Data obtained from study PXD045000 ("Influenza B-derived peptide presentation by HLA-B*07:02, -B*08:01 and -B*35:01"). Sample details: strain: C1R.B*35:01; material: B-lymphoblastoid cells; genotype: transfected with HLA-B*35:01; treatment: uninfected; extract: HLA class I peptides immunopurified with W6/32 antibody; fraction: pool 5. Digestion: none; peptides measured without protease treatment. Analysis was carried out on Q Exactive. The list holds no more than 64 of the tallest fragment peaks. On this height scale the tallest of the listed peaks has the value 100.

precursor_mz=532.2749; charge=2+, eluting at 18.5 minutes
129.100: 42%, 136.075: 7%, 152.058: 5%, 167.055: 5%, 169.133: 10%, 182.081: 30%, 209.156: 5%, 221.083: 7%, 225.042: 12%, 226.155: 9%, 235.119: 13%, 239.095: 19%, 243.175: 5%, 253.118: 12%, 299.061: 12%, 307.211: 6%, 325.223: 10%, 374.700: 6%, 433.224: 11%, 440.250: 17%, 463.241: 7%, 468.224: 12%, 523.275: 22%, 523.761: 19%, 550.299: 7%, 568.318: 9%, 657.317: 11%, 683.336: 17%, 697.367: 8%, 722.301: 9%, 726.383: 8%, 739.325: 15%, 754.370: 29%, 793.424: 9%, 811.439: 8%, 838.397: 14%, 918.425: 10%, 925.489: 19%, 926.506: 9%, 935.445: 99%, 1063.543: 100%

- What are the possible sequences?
  KPVDKQDAY (99%)

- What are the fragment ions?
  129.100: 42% ?, 136.075: 7% Imm-Y, 152.058: 5% ?, 167.055: 5% ?, 169.133: 10% ?, 182.081: 30% y1, 209.156: 5% ?, 221.083: 7% ?, 225.042: 12% ?, 226.155: 9% b2, 235.119: 13% ?, 239.095: 19% ?, 243.175: 5% ?, 253.118: 12% y2, 299.061: 12% ?, 307.211: 6% b3-H2O, 325.223: 10% b3, 374.700: 6% ?, 433.224: 11% b8-NH3^2+, 440.250: 17% b4, 463.241: 7% ?, 468.224: 12% y8^2+, 523.275: 22% ?, 523.761: 19% precursor-NH3^2+, 550.299: 7% ?, 568.318: 9% ?, 657.317: 11% ?, 683.336: 17% int(PVDKQD), 697.367: 8% ?, 722.301: 9% y6-NH3, 726.383: 8% ?, 739.325: 15% y6, 754.370: 29% ?, 793.424: 9% b7-H2O, 811.439: 8% ?, 838.397: 14% y7, 918.425: 10% y8-NH3, 925.489: 19% ?, 926.506: 9% ?, 935.445: 99% y8, 1063.543: 100% precursor

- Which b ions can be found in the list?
  b2, b3 and b4.

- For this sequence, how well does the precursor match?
  The m/z calculates to 532.2746, so the error is +0.6 ppm.

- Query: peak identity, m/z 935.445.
  m/z 935.445 is assigned as y8, that is, the last 8 residues (PVDKQDAY), charge 1+.